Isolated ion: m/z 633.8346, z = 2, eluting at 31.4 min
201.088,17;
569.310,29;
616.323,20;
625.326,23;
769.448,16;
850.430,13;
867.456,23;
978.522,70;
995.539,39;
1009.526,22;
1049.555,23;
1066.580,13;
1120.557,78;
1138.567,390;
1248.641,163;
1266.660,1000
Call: EAAPEYFRRK, firm, 99%
Formula: C57H87N17O16 | Error: +2.3 ppm | Intensity explained: 67% | Backbone bonds with an ion: 5 of 9 | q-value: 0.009 | Species: Homo sapiens | Neutral mass: 1265.655 Da | Order not fixed by the main ion series: P4-E5, Y6-R9
Marked peaks: 201.088 = b2 | 569.310 = y9^2 | 625.326 = prec-17^2 | 769.448 = y5 | 978.522 = y7-17 | 995.539 = y7 | 1049.555 = y8-17 | 1066.580 = y8 | 1120.557 = b9 | 1266.660 = prec

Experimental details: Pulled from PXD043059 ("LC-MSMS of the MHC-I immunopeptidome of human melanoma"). The biological source of the sample is Homo sapiens. The sample: extract: MHC class I immunoprecipitated peptides. Which protease was used? None; the peptides were measured undigested. The instrument used was orbitrap.